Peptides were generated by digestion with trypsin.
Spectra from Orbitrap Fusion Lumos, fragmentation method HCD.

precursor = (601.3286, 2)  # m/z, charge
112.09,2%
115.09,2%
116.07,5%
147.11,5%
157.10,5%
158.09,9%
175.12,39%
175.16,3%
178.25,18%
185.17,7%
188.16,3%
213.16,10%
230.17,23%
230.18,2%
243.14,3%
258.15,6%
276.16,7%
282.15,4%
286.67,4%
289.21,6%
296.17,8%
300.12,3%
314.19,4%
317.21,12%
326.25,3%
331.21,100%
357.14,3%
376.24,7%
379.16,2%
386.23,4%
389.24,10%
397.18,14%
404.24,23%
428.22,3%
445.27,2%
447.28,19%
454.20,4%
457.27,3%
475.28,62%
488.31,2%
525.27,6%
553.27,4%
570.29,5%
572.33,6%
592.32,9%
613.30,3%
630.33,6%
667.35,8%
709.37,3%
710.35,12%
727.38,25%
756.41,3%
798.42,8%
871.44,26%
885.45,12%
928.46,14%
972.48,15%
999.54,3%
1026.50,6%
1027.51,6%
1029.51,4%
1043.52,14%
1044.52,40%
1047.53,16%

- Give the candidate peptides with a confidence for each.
  1) (tmt)-SSAPPSDGVR	0.99

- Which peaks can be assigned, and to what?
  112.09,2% R-NH3 immonium
115.09,2% unknown
116.07,5% unknown
147.11,5% unknown
157.10,5% int(GV)
158.09,9% y1-NH3
175.12,39% y1
175.16,3% unknown
178.25,18% unknown
185.17,7% unknown
188.16,3% unknown
213.16,10% unknown
230.17,23% whole tag
230.18,2% unknown
243.14,3% unknown
258.15,6% unknown
276.16,7% unknown
282.15,4% int(PPS)
286.67,4% unknown
289.21,6% a1
296.17,8% unknown
300.12,3% int(PSD)
314.19,4% y3-NH3
317.21,12% b1
326.25,3% unknown
331.21,100% y3
357.14,3% int(PSDG)
376.24,7% a2
379.16,2% unknown
386.23,4% b2-H2O
389.24,10% unknown
397.18,14% int(PPSD)
404.24,23% b2
428.22,3% unknown
445.27,2% unknown
447.28,19% a3
454.20,4% int(PPSDG)
457.27,3% b3-H2O
475.28,62% b3
488.31,2% unknown
525.27,6% unknown
553.27,4% int(PPSDGV)
570.29,5% unknown
572.33,6% b4
592.32,9% precursor-H2O^2+
613.30,3% y6-NH3
630.33,6% y6
667.35,8% unknown
709.37,3% y7-H2O
710.35,12% y7-NH3
727.38,25% y7
756.41,3% b6
798.42,8% y8
871.44,26% b7
885.45,12% y9
928.46,14% b8
972.48,15% unknown
999.54,3% unknown
1026.50,6% unknown
1027.51,6% unknown
1029.51,4% unknown
1043.52,14% unknown
1044.52,40% unknown
1047.53,16% unknown

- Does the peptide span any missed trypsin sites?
  None present.

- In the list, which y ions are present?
  y1, y3, y6, y7, y8 and y9.

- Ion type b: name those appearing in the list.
  b1, b2, b3, b4, b6, b7 and b8.

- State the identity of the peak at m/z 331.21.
  m/z 331.21: y3, the last 3 residues (GVR), charge 1+.